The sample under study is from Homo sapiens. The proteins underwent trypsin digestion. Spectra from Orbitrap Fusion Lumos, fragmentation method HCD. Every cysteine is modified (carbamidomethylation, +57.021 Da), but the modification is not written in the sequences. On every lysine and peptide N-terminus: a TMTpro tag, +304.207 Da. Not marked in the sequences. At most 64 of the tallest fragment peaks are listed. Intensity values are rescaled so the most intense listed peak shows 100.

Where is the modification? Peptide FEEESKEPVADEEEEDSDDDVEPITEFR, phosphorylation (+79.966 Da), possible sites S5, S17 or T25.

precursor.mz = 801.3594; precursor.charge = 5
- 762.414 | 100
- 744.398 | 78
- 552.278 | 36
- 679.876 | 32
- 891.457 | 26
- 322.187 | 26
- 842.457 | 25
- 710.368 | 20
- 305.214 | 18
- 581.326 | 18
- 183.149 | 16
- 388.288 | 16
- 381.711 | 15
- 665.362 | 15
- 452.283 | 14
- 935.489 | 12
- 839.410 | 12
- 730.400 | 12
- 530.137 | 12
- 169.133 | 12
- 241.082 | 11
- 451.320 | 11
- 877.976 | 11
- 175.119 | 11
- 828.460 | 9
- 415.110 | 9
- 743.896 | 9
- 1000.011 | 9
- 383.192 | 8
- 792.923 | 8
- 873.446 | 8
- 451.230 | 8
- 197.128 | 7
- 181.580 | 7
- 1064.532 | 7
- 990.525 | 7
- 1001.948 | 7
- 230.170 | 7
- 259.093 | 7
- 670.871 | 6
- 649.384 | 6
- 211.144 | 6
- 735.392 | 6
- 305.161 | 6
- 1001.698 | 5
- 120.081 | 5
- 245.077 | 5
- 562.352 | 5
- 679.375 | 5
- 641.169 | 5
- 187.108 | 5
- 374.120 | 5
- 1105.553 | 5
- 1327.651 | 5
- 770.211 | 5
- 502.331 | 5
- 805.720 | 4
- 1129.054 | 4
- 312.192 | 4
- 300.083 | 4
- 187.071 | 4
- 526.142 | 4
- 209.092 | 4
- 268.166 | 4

Result: site S17, FEEESKEPVADEEEEDS[Phospho]DDDVEPITEFR. Looking at y4 at 552.278, y6 at 762.414 and y7 at 891.457, the match is with S17, not with T25. What is seen for b6++ at 679.876, b9++ at 842.457 and b11++ at 935.489 fits S17 and does not fit S5.

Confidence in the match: 99%
Peak identities: 762.41 = y6; 744.40 = b7++; 552.28 = y4; 679.88 = b6++; 891.46 = y7; 322.19 = y2; 842.46 = b9++; 710.37 = b3; 305.21 = tag ion; 581.33 = b2; 183.15 = int PI-CO; 381.71 = y6++; 665.36 = y5; 452.28 = b1; 935.49 = b11++; 839.41 = b4; 169.13 = int PV-CO; 241.08 = int EE-H2O; 877.98 = b10++; 175.12 = y1; 1000.01 = b12++; 383.19 = int PVAD; 792.92 = b8++; 873.45 = y7-H2O; 451.23 = y3; 197.13 = int PV; 1064.53 = b13++; 990.53 = y8; 259.09 = int EE; 670.87 = b6-H2O++; 649.38 = int ESK; 211.14 = int PI; 735.39 = b7-H2O++; 305.16 = y2-NH3; 120.08 = imm. F; 245.08 = int DE; 562.35 = int KE; 374.12 = int DEE; 1105.55 = y9; 1129.05 = b14++; 312.19 = int PIT; 187.07 = int AD; 268.17 = int PVA